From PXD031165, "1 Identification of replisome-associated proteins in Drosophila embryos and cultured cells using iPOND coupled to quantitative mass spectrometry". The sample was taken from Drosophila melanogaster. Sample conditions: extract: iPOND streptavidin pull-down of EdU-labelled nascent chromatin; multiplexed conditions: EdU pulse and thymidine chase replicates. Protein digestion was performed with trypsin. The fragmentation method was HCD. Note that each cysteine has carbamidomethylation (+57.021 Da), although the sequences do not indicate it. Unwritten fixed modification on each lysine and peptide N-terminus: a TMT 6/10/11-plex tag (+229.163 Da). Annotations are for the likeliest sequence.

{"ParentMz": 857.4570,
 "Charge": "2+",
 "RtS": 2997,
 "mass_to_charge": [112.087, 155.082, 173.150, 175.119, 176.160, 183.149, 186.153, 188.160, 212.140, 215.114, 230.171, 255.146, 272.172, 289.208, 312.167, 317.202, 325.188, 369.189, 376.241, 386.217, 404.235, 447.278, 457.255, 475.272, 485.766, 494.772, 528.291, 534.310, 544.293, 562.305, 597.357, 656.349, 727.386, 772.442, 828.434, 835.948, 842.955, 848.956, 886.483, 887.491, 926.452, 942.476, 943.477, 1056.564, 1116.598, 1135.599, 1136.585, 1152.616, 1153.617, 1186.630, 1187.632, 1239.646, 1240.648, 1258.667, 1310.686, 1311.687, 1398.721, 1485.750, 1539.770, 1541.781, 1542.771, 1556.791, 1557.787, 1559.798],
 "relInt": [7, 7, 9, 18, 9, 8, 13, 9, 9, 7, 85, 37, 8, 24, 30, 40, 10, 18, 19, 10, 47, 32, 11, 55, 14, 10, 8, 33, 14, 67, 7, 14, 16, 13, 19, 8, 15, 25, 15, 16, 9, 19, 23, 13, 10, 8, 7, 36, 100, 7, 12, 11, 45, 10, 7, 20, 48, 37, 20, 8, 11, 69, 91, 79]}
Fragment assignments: {"cleaved tag": 230.17, "b4": 562.31, "b3": 475.27, "b2": 404.24, "b12-NH3": 1240.65, "b1": 317.20, "y2-NH3": 255.15, "y13": 1152.62, "a4": 534.31, "a3": 447.28, "y3-NH3": 312.17, "a1": 289.21, "y11 iso1": 943.48, "b13-NH3": 1311.69, "a2": 376.24, "y10": 828.43, "y11": 942.48, "y1": 175.12, "y4-NH3": 369.19, "y9": 727.39, "b7 iso1": 887.49, "b7": 886.48, "y8": 656.35, "b4-H2O": 544.29, "b6": 772.44, "y5": 457.26, "y14": 1239.65, "int(PLN)": 325.19, "y4": 386.22, "y6": 528.29, "y2": 272.17, "y15": 1310.69, "int(GP)": 155.08, "immonium R-NH3": 112.09, "b11": 1186.63}
Match: SSASPLNTAGAAAGGPR - 99%
Chemical formula: C68[13C]4H121N22[15N]O25
Monoisotopic mass: 1712.9009 Da
Precursor error: -0.8 ppm
Matched intensity: 55%
Bond coverage: 13 of 16
Observed mass: 1712.899 Da
Residues whose order the peaks leave open: P5-L6, G10-A11